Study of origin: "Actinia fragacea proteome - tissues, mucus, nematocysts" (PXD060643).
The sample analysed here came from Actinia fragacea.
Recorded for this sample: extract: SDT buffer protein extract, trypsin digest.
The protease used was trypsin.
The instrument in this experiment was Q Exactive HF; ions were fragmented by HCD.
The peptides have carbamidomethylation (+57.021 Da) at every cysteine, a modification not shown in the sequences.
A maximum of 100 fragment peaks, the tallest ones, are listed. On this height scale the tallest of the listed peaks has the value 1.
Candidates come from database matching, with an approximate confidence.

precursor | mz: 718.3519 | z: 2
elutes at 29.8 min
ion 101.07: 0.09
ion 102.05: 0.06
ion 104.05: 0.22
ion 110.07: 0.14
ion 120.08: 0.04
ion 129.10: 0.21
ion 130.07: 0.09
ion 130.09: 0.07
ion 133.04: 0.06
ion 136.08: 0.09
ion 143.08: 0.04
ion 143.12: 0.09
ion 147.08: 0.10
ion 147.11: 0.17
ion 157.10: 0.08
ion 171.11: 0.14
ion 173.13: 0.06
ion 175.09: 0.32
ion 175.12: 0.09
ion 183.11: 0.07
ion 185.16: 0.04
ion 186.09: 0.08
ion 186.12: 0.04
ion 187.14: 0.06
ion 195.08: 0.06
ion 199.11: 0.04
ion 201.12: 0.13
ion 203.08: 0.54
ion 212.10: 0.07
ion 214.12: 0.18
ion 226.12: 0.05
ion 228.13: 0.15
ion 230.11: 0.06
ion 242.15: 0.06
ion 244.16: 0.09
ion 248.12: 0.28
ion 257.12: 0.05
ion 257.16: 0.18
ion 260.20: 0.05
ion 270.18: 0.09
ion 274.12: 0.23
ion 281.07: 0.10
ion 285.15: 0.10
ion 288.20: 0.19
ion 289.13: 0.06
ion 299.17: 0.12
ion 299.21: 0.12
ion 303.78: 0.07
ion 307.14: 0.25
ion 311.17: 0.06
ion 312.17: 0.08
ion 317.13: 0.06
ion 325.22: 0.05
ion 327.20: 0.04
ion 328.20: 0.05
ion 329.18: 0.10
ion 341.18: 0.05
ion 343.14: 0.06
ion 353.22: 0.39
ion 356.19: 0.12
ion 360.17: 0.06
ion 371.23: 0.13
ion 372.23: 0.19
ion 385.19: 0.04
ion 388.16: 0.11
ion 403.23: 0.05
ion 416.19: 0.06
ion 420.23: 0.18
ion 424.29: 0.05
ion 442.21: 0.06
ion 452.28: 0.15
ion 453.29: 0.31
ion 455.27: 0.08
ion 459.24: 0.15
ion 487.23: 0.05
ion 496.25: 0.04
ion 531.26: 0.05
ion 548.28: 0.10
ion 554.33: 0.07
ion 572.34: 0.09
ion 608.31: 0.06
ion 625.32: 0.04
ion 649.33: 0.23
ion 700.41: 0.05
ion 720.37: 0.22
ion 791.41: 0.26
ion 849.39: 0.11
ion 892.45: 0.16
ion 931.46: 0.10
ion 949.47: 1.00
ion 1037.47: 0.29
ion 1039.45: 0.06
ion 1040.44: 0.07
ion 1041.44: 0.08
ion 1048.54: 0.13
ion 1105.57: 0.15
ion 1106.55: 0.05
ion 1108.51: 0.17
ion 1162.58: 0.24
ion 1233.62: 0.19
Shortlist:
* MAAGGVGTAATQLCK, 99%
PTMs: only the fixed ones
Theoretical neutral mass: 1434.6959 Da
Error: -4.6 ppm
Matched intensity: 52%
Backbone bonds with an ion: 13 of 14
Measured neutral mass: 1434.689 Da
Specificity: one end was not made by the enzyme
Residues the ladder does not order: M1-A2
Peaks accounted for:
101.07,imm Q
104.05,imm M
129.10,y1-H2O
130.09,y1-NH3
133.04,imm C(cam)
143.08,internal AA
147.11,y1
157.10,internal GV
175.09,a2
186.09,internal AGG
203.08,b2
212.10,internal TQ-H2O
214.12,internal GGV
230.11,internal TQ
242.15,internal QL
257.12,internal AAGG
274.12,b3
285.15,internal AGGV
289.13,y2-H2O
307.14,y2
329.18,internal VGTA
360.17,a5
388.16,b5
420.23,y3
459.24,a6
487.23,b6
531.26,y4-NH3
548.28,y4
608.31,y13-H2O++
649.33,y5
720.37,y6
791.41,y7
892.45,y8
931.46,y9-H2O
949.47,y9
1048.54,y10
1105.57,y11
1162.58,y12
1233.62,y13